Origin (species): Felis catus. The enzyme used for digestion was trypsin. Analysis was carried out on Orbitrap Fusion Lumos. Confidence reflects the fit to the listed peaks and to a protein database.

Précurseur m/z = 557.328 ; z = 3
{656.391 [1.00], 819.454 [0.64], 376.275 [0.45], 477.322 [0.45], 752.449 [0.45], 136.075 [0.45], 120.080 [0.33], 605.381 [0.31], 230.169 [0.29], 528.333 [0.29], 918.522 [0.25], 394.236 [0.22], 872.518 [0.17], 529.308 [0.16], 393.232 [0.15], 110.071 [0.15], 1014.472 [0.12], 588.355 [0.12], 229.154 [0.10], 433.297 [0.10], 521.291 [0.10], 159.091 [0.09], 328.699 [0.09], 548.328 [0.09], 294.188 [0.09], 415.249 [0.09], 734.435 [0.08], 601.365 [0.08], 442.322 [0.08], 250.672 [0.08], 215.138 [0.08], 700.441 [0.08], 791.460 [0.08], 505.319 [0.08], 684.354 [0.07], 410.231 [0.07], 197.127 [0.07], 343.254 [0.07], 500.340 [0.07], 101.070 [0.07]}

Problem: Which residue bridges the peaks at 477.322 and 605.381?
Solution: Observed difference: 128.059. Matching residue: glutamine (Q). Residue mass: 128.059.

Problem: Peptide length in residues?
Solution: 10 residues.

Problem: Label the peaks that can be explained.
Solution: 101.070 = Q immonium | 120.080 = F immonium | 136.075 = Y immonium | 230.169 = cleaved tag | 294.188 = y3-H2O++ | 376.275 = y1 | 415.249 = b2 | 477.322 = y2 | 500.340 = a3 | 528.333 = b3 | 588.355 = y3-NH3 | 605.381 = y3 | 656.391 = b4 | 734.435 = y4-H2O | 752.449 = y4 | 791.460 = a5 | 819.454 = b5 | 918.522 = b6

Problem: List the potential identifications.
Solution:
- [TMT6plex]-QGIQYVFQTK[TMT6plex] 99%

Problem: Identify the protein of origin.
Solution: Alanine--glyoxylate aminotransferase (AGXT, P41689), residues 84 to 93.

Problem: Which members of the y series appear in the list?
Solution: y1, y2, y3 and y4.